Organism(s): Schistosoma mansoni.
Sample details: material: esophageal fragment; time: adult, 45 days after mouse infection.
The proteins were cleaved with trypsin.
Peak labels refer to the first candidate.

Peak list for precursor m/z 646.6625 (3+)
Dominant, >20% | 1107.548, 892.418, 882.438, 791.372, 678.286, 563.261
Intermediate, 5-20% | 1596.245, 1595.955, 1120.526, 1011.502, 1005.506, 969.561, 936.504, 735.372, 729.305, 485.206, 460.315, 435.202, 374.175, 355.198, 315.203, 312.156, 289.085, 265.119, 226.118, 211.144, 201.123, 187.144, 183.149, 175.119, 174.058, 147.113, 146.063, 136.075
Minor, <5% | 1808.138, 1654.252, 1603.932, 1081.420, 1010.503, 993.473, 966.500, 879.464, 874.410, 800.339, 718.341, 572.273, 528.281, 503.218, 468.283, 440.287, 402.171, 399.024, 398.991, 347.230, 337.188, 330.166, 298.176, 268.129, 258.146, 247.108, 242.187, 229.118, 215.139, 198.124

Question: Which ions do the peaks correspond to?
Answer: 147.113 y1, 347.230 y3, 460.315 y4, 735.372 y6, 882.438 y7, 1010.503 y8, 1107.548 y9, 718.341 b7, 242.187 y2-H2O, 993.473 y8-NH3, 265.119 a2, 136.075 Imm-Y

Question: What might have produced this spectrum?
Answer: EYAPISGIPQFC(cam)DLSIK
Certainty: almost certain

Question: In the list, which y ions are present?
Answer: y1, y3, y4, y6, y7, y8 and y9.